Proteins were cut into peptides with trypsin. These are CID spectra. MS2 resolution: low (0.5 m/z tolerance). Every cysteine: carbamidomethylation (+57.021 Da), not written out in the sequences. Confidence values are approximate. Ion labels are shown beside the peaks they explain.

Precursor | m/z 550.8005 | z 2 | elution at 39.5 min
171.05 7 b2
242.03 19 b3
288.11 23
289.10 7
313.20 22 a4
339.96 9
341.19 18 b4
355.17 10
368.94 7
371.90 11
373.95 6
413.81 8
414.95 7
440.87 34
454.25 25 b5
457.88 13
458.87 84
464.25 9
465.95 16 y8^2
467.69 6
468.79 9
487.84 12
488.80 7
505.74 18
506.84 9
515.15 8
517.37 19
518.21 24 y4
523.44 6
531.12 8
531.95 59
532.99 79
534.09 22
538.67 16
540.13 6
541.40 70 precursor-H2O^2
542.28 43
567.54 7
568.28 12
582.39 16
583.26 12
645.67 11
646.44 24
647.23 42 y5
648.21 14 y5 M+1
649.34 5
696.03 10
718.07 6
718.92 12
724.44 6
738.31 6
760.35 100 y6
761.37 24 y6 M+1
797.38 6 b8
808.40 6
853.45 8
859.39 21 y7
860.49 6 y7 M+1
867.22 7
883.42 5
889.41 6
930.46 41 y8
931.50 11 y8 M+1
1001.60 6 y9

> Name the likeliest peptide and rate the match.
VAAVIEDVER
Certainty: 99%

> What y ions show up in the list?
y4, y5, y6, y7, y8 and y9.

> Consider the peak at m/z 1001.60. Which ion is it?
It is y9 at m/z 1001.60: the last 9 residues (AAVIEDVER), charge 1+.

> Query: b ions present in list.
b2, b3, b4, b5 and b8.